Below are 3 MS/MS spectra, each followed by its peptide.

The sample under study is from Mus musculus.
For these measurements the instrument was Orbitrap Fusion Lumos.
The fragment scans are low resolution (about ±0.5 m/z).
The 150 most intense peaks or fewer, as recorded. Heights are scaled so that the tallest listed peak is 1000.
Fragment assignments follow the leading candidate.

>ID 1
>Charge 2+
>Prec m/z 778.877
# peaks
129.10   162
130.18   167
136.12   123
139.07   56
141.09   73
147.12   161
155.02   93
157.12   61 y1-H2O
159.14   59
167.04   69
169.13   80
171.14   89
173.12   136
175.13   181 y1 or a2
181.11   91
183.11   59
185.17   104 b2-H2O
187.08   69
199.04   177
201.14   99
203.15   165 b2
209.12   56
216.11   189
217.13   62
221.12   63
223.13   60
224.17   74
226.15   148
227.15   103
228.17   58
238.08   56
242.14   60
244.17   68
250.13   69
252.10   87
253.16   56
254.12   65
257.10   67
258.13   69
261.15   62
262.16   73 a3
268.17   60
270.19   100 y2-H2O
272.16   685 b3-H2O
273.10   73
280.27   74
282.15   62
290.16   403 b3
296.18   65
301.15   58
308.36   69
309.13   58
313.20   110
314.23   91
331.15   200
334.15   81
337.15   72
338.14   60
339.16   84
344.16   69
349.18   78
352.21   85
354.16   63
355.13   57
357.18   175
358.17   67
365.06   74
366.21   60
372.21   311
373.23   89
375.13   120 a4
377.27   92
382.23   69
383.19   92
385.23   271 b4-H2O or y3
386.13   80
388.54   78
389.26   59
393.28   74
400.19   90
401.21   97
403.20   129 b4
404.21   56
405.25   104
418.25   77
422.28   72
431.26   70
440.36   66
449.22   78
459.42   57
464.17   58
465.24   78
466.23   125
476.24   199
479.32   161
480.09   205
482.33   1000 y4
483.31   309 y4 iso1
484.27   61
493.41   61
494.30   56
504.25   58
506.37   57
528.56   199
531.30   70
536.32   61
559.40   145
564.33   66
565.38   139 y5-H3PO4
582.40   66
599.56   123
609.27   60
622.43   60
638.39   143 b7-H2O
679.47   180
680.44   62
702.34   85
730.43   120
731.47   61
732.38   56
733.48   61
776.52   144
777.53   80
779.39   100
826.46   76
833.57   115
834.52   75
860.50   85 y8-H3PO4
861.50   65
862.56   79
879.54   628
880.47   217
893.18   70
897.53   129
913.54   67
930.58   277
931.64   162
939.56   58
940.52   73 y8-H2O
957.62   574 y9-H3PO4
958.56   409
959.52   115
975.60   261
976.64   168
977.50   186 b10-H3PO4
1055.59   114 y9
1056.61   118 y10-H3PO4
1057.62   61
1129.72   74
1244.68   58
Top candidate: SDSLVPGTHT(+79.97)PPIR
Assignment confidence: 90%
Alternative assignments: SDSLVPGT(+79.97)HTPPIR (5%)
Modifications: phosphorylation on T10; Cleavages seen: 5 of 13; Source protein: Phosphatase and actin regulator 1 (Phactr1, Q2M3X8)

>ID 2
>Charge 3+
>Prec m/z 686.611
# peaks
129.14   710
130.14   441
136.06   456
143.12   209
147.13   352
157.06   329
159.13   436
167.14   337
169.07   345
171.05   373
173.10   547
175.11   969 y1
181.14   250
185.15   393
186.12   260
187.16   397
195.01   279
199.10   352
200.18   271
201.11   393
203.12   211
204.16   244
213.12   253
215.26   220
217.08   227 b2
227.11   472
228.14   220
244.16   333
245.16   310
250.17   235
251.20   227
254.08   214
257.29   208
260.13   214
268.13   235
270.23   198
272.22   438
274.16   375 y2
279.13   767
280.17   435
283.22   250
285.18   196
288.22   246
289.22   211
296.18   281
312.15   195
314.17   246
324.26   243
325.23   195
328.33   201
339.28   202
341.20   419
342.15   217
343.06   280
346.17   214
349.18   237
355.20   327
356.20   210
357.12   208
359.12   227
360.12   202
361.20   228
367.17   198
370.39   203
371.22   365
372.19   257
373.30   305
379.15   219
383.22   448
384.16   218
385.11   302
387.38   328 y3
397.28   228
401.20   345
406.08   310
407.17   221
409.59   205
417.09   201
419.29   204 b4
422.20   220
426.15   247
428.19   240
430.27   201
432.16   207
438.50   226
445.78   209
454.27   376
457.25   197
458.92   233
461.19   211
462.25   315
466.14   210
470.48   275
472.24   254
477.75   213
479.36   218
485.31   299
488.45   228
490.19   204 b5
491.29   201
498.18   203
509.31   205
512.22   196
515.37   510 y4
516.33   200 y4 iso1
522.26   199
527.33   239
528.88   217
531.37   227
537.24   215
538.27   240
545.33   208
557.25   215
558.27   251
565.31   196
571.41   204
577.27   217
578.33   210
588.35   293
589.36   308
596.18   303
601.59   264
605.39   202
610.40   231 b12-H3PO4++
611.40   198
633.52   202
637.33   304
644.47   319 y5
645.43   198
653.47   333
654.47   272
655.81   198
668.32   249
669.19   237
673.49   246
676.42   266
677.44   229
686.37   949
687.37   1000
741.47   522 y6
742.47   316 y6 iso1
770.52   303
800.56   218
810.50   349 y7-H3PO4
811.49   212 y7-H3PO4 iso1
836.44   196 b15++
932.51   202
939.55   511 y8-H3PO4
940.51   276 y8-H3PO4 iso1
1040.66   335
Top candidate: ESDSAEGDETES(+79.97)PEQLVR
Assignment confidence: 95%
Modifications: phosphorylation on S12; Cleavages seen: 9 of 17; Source protein: DENN domain-containing protein 1A (Dennd1a, Q8K382)

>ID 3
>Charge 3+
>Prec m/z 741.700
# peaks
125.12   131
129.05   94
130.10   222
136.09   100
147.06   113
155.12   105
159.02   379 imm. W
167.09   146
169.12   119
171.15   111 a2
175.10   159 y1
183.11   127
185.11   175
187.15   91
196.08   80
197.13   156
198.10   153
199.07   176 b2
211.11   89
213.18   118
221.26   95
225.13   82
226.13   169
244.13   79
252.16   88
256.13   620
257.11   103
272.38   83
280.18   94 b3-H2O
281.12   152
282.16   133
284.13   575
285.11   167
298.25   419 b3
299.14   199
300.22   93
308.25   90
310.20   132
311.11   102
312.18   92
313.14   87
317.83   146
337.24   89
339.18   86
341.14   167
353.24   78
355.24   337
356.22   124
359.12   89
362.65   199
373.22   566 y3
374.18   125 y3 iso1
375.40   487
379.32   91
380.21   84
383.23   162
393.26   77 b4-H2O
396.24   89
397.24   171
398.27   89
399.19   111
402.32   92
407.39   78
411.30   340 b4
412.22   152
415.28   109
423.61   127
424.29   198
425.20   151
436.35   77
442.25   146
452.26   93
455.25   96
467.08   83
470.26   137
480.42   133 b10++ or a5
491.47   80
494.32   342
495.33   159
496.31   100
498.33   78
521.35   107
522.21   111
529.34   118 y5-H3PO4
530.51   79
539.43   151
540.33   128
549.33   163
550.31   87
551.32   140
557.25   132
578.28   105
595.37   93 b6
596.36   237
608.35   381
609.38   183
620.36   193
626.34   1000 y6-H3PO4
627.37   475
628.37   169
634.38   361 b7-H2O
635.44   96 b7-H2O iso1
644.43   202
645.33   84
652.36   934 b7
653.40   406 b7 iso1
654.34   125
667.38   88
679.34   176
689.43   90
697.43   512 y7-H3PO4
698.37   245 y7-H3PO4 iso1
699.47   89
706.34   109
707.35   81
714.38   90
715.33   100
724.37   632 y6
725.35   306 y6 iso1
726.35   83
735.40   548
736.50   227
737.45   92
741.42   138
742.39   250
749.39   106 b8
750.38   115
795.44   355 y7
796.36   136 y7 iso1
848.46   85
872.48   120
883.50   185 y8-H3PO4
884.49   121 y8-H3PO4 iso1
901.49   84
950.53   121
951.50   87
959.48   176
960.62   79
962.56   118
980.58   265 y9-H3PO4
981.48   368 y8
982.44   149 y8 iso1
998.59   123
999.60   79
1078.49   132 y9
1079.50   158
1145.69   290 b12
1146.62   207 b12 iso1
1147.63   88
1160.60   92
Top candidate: TPVLPSGPPIADPWAPSS(+79.97)PTR
Assignment confidence: 95%
Modifications: phosphorylation on S18; Cleavages seen: 12 of 20; Source protein: Epsin-3 (Epn3, Q91W69)